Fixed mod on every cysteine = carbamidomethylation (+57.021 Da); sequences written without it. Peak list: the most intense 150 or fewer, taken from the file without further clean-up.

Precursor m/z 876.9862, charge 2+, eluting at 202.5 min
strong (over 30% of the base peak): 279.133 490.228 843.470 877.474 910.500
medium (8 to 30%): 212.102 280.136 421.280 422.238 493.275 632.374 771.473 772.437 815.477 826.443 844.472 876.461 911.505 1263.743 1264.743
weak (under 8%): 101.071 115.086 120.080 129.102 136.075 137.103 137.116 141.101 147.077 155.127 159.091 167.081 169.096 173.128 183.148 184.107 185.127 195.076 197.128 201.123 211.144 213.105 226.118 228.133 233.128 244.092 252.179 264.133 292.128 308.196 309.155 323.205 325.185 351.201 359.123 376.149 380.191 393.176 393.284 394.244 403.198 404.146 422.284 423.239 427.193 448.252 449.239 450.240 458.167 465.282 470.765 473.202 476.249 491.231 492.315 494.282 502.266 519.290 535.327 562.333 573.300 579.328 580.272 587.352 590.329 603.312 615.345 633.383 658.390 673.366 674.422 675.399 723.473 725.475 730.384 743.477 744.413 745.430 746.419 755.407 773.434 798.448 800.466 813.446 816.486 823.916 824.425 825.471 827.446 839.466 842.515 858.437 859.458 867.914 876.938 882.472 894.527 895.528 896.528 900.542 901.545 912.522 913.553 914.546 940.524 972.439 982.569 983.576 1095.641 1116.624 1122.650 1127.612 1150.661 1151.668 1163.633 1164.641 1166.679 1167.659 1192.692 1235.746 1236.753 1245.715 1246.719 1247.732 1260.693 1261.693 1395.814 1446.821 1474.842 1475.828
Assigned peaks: 279.133 y(2) +PY | 393.176 y(3) +N | 490.228 y(4) +P | 603.312 y(5) +L | 813.446 y(7) +PL | 910.500 y(8) +P | 1163.633 y(11) +PGV | 1260.693 y(12) +P | 169.096 b(2) +AP | 380.191 b(4) +PN | 493.275 b(5) +L | 590.329 b(6) +P | 843.470 b(9) +PGV | 940.524 b(10) +P | 1150.661 b(12) +PL | 1263.743 b(13) +L | 1474.842 b(15) +PN | 376.149 y(3)-NH3 | 473.202 y(4)-NH3 | 476.249 b(5)-NH3 | 573.300 b(6)-NH3 | 826.443 b(9)-NH3 | 1246.719 b(13)-NH3 | 141.101 a(2) | 465.282 a(5) | 562.333 a(6) | 815.477 a(9) | 912.522 a(10) | 1235.746 a(13) | 183.148 int(LP-CO) | 184.107 int(PN-CO) | 197.128 int(VP) | 211.144 int(LP) | 212.102 int(PN) | 228.133 int(NL) | 308.196 int(LPP) | 309.155 int(PPN) | 325.185 int(PNL) | 351.201 int(PPGV) | 421.280 int(PPLL) | 422.238 int(PPNL) | 448.252 int(PPGVP) | 519.290 int(PPNLP) | 632.374 int(PPLLPN) | 136.075 immonium Y | 213.105 int(PN) isotope | 280.136 y(2) isotope | 422.284 int(PPLL) isotope | 423.239 int(PPNL) isotope | 491.231 y(4) isotope | 494.282 b(5) isotope | 633.383 int(PPLLPN) isotope | 816.486 a(9) isotope | 827.446 b(9)-NH3 isotope | 844.472 b(9) isotope | 911.505 y(8) isotope | 1151.668 b(12) isotope | 1164.641 y(11) isotope | 1236.753 a(13) isotope | 1247.732 b(13)-NH3 isotope | 1261.693 y(12) isotope | 1264.743 b(13) isotope
Proposed peptide: APPNLPPGVPPLLPNPY
Estimated confidence: 99%
Formula: C85H129N19O21
Cleavages seen: 10 of 16
Species: Homo sapiens
Order not shown by the fragments: A1-P2, P3-N4, P7-V9, P11-L12, P16-Y17

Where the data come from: The sample comes from Homo sapiens. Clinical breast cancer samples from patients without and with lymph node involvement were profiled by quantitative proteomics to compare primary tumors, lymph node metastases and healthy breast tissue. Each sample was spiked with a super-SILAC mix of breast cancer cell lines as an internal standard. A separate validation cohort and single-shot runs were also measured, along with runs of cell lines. Fragmentation by HCD.